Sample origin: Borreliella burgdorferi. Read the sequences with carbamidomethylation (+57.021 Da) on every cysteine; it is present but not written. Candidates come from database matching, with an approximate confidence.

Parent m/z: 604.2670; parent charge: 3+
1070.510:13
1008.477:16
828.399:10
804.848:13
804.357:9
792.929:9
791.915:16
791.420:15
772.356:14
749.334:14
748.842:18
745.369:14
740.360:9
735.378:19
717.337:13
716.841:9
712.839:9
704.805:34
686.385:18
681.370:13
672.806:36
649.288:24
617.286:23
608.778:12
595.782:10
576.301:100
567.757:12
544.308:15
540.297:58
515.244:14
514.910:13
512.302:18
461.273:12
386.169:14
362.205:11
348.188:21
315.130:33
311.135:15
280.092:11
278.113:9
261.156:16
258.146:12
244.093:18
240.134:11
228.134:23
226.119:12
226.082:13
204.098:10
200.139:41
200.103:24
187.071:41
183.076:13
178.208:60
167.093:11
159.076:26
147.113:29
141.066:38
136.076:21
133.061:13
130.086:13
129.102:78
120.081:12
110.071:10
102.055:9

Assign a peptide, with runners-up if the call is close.
ADQAQYNQM[Oxidation]HM[Oxidation]LSNK - very high

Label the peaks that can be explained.
147.113 y(1), 261.156 y(2), 348.188 y(3), 461.273 y(4), 745.369 y(6), 567.757 y(9)^2, 649.288 y(10)^2, 748.842 y(12)^2, 187.071 b(2), 315.130 b(3), 386.169 b(4), 129.102 y(1)-18, 130.086 y(1)-17, 544.308 y(5)-64, 681.370 y(6)-64, 828.399 y(7)-64, 1070.510 y(9)-64, 617.286 y(10)-64^2, 704.805 y(11)-17^2, 716.841 y(12)-64^2, 804.357 y(13)-17^2, 159.076 a(2), 110.071 imm(H), 136.076 imm(Y), 717.337 y(12)-64^2 M+1, 749.334 y(12)^2 M+1, 804.848 y(13)-17^2 M+1

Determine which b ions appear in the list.
b2, b3 and b4.

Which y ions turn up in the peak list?
y1, y2, y3, y4, y6, y9, y10 and y12.